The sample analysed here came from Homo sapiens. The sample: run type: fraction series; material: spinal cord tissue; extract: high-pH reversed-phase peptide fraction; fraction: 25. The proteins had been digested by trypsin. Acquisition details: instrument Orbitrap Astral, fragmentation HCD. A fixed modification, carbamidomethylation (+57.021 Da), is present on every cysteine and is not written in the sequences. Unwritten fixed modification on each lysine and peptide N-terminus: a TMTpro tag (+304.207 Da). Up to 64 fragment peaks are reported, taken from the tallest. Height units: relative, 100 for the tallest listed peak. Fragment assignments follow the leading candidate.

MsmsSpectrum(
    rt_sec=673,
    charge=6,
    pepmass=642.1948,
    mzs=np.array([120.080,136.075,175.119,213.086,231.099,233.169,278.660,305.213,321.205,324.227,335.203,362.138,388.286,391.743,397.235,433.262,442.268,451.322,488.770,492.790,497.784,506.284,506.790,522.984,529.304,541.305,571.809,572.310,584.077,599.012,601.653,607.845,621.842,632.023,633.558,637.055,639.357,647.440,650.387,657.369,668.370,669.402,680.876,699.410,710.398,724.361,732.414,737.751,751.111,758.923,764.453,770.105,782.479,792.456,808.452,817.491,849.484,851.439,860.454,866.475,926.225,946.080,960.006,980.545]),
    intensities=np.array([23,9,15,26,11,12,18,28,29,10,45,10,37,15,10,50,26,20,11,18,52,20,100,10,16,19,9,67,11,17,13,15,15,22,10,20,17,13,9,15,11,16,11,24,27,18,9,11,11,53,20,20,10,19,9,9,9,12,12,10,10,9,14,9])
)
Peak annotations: b6^2 (506.79), b7^2 (572.31), y11^2 (758.92), b6-H2O^2 (497.78), b5-H2O^2 (433.26), b3^2 (335.20), tag ion (305.21), y10^2 (710.40), internal-PD (213.09), b1 (442.27), y13^3 (699.41), Imm-F (120.08), y15^3 (770.11), y11^3 (506.28), y5 (541.31), internal-PDFK (792.46), b2^2 (278.66), p-NH3^6 (639.36), b3 (669.40), b8^2 (621.84), y1 (175.12), b9^2 (657.37), b4^2 (391.74), internal-TE (231.10), y14^3 (737.75), b18^3 (866.48), b4 (782.48), internal-TEM (362.14), y12^3 (650.39), internal-DYKP (808.45), Imm-Y (136.08)
Candidate: HNLITEMVALNPDFKPPADYKPPATR, probability 99%
Molecular formula: C157[13C]21H282N38[15N]6O47S; Calculated monoisotopic mass: 3847.1276 Da; Error: -0.6 ppm; Intensity explained: 63%; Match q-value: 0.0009; Source protein: Splicing factor 1 (SF1, Q15637); Residues the ladder does not order: T5-E6, L10-N11, P17-A18, D19-K21, P22-T25